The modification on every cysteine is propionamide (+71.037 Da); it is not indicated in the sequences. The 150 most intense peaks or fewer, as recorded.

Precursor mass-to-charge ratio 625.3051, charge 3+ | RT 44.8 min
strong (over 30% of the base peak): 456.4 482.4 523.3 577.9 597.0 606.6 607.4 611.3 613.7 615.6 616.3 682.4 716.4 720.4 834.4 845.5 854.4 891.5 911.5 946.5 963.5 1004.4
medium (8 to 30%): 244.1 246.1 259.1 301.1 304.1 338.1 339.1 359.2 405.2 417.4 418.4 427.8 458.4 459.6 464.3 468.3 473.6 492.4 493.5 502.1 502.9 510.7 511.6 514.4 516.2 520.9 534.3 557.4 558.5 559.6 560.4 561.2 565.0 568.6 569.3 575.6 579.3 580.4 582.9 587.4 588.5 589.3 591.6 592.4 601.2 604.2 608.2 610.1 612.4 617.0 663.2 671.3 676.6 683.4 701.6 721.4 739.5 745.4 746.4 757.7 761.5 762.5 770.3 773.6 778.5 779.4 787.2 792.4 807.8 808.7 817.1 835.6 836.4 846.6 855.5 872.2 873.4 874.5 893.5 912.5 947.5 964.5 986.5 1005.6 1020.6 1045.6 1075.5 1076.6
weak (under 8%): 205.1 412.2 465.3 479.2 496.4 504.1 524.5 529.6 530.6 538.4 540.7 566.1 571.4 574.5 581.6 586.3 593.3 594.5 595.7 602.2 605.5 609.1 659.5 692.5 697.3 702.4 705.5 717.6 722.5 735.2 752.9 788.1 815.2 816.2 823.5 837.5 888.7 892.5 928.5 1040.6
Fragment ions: y3 301.1 | y4 464.3 | y5 611.3 | y6 682.4 | y7 739.5 | y8 854.4 | y8^2 427.8 | y9 911.5 | y9^2 456.4 | y10 1040.6 | y10^2 520.9 | y11^2 577.9 | y14^2 773.6 | y15^2 817.1 | y16^2 873.4 | b4 492.4 | b5 607.4 | b5^2 304.1 | b6 720.4 | b7 834.4 | b8 963.5 | b8^2 482.4 | b9 1020.6 | b11^2 597.0 | y4 isotope 465.3 | b5 isotope 608.2 | y5 isotope 612.4 | y6 isotope 683.4 | b7 isotope 835.6 | y8 isotope 855.5 | y9 isotope 912.5 | b8 isotope 964.5
Possible identities: {"KLSYDINEGDGAFYGPK": 0.99}
PTMs: none; Calculated monoisotopic mass: 1872.8894 Da; Error: +2.2 ppm; Matched intensity: 35%; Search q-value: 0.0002

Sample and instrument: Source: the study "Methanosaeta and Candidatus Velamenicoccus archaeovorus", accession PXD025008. Experimental condition: run type: fraction series; organism: Methanosaeta and Candidatus Velamenicoccus archaeovorus (enrichment culture); material: cells; medium: methanogenic medium with limonene as carbon source; extract: 10 000 S pellet (10kS cells); fraction: gel slice 04. Peptides were generated by digestion with trypsin. Recorded with CID fragmentation (instrument: LTQ Orbitrap Velos). Fragments were measured at unit resolution, so match them within 0.5 m/z.